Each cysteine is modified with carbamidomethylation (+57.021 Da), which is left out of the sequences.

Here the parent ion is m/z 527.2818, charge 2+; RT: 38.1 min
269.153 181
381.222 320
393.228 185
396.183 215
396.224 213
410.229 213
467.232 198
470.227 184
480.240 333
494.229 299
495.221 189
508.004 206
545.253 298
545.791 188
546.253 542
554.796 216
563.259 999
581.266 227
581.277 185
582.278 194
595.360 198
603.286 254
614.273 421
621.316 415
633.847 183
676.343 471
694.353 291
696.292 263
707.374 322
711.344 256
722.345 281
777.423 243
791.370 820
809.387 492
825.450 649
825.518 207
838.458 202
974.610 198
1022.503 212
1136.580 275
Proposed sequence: IDPHTGTSIL
Confidence: 0.80
Other possibilities: other (0.20)
Measured neutral mass: 1052.549 Da
Explained peaks: 791.370 -> b8-H2O, 825.450 -> y8, 809.387 -> b8, 694.353 -> a7, 722.345 -> b7, 603.286 -> b6-H2O, 581.266 -> internal PHTGTS, 396.183 -> b8-H2O^2+

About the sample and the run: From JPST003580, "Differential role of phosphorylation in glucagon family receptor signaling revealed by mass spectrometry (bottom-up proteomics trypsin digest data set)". Source organism: Homo sapiens. Sample conditions: strain: FreeStyle 293-F; material: cells; treatment: glucagon (1-29); dose: 1 µM; time: 10 min. Proteolysis was carried out with trypsin.